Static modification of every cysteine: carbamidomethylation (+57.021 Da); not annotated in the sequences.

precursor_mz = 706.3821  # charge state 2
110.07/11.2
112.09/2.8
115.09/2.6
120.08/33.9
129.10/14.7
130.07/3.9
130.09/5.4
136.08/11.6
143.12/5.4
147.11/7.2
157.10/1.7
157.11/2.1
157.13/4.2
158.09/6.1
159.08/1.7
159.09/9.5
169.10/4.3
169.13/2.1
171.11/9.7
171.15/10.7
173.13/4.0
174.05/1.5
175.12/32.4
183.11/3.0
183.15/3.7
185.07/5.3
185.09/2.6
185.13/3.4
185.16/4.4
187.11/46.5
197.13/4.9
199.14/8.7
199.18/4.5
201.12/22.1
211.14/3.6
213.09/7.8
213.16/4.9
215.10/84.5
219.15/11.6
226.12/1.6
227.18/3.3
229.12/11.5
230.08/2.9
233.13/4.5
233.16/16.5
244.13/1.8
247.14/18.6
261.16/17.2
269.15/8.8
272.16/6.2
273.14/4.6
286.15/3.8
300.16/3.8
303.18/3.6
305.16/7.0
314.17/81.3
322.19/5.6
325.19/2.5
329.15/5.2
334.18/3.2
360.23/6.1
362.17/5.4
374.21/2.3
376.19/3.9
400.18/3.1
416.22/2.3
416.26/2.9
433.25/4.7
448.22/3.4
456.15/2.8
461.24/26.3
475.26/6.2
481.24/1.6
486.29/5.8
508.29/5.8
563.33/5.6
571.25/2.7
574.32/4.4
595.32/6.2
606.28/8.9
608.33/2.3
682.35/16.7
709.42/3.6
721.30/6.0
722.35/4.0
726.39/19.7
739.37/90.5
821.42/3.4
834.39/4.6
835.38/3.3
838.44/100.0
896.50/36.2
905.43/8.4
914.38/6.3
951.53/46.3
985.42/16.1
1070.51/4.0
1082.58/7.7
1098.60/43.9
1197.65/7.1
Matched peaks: 112.09 is Imm-R-NH3, 120.08 is Imm-F, 129.10 is int VG-CO, 157.10 is int VG, 157.11 is y1-H2O, 158.09 is y1-NH3, 171.15 is int VV-CO, 175.12 is y1, 185.16 is int IV-CO, 187.11 is a2, 199.14 is int VV, 213.16 is int IV, 215.10 is b2, 219.15 is int VF-CO, 226.12 is int VGS-H2O, 244.13 is int VGS, 247.14 is int VF, 305.16 is y2-NH3, 314.17 is b3, 322.19 is y2, 334.18 is int SVF, 360.23 is int VFI, 461.24 is b4, 508.29 is y4, 574.32 is b5, 595.32 is y5, 682.35 is y6, 722.35 is y7-NH3, 739.37 is y7, 821.42 is y8-NH3, 838.44 is y8, 951.53 is y9, 1098.60 is y10
Hits: {"DVVFIVGSSSVFR": "confident"}
Modified residues: none; Elemental formula: C65H102N16O19; Precursor mass error: -0.8 ppm; Observed mass: 1410.750 Da; Order not fixed by the main ion series: D1-V2, S10-V11

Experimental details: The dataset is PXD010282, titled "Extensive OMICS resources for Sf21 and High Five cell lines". Organisms in this study: Spodoptera frugiperda and Trichoplusia ni. Sample conditions: strain: Sf21; material: cells; extract: tryptic peptides, high pH reversed-phase prefractionated; method: MaxQuant Andromeda peak list, HCD FTMS. Protein digestion was performed with trypsin. The peak lists were processed by MaxQuant, which moves fragments of known charge to their 1+ m/z.